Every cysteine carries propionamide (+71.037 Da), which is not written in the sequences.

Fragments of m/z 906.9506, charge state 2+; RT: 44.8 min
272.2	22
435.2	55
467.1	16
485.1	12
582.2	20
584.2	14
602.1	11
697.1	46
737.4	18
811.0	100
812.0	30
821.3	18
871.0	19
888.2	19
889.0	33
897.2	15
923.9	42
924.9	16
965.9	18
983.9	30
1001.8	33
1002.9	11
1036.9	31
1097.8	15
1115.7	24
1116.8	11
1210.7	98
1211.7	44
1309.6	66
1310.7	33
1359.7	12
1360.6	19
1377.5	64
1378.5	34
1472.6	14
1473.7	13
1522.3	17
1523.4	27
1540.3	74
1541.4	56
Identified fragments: 272.2 is y2+, 435.2 is y3+, 485.1 is b6-H2O+, 582.2 is y4+, 584.2 is b7-H2O+, 602.1 is b7+, 697.1 is y5+, 811.0 is y6+, 812.0 is y6+ M+1, 1360.6 is b13-H2O+
Peptide: SGTASVVCLLNN[Deamidated]FYPR
Chance of being right: 0.30
Next best: SGTASVVCLLNNFYPR at M+1 - 0.05
Precursor neutral mass: 1811.887 Da

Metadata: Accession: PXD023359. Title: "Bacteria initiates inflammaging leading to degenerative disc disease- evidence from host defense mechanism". The sample was prepared from Homo sapiens. The protein sample was treated with trypsin for digestion. Setup: LTQ Orbitrap Velos, CID. The fragment scans are low resolution (about ±0.5 m/z).